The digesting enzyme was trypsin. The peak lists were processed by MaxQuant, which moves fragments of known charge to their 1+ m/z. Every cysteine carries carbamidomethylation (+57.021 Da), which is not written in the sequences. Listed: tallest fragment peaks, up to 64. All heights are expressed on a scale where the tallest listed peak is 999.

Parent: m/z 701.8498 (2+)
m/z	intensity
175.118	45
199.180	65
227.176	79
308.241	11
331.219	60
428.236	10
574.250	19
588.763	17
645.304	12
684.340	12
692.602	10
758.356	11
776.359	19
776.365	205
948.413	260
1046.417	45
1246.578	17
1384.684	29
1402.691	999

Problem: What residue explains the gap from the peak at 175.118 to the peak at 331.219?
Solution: The distance between the peaks is 156.101, which fits the residue mass of arginine (R), 156.101.

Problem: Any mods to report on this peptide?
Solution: No modification to report.

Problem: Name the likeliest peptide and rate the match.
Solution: LLIDGDGTGDDRR, probability 99%

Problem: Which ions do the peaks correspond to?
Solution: 1402.691 prec, 948.413 y9, 776.365 y7, 227.176 b2, 199.180 a2, 331.219 y2, 175.118 y1, 1046.417 y10-NH3, 588.763 y11(2+), 645.304 y12(2+), 758.356 y7-H2O, 428.236 y3-H2O

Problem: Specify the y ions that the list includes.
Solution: y1, y2, y7, y9, y11 and y12.

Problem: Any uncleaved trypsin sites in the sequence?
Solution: The peptide has 1, after R12.

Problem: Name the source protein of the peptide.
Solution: SFRICE_012792 (LOC118276220, A0A2H1VT37, Spodoptera frugiperda), residues 11 to 23 (shared; other genes: 1).

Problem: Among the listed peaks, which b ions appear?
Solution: b2.